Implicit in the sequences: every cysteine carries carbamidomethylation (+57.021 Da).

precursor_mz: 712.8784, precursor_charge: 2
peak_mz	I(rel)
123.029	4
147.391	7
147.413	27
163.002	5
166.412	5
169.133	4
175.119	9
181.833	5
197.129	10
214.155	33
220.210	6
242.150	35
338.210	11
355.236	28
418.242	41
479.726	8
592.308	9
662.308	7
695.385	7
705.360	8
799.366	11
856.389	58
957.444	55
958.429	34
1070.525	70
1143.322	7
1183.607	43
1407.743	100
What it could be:
* QLLLTGHEDGSVR (99%)
Modified residues: none | Formula: C60H101N19O21 | Error: +0.2 ppm | Explained intensity: 63% | Bond coverage: 8 of 12 | Precursor neutral mass: 1423.742 Da
Labelled peaks: 1070.525 -> y10 | 856.389 -> y8 | 957.444 -> y9 | 1183.607 -> y11 | 418.242 -> y4 | 242.150 -> b2 | 214.155 -> a2 | 355.236 -> b3 | 799.366 -> y7 | 338.210 -> b3-NH3 | 592.308 -> y11^2 | 175.119 -> y1 | 662.308 -> y6

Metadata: Species listed for the study: Spodoptera frugiperda and Trichoplusia ni. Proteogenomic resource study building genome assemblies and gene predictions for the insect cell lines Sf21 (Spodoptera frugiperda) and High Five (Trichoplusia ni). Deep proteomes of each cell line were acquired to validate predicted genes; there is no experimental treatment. Sample conditions: strain: High Five; material: cells; extract: tryptic peptides, high pH reversed-phase prefractionated; method: MaxQuant Andromeda peak list, HCD FTMS. Cleaved with trypsin. Note that fragments of known charge are reported as if singly charged.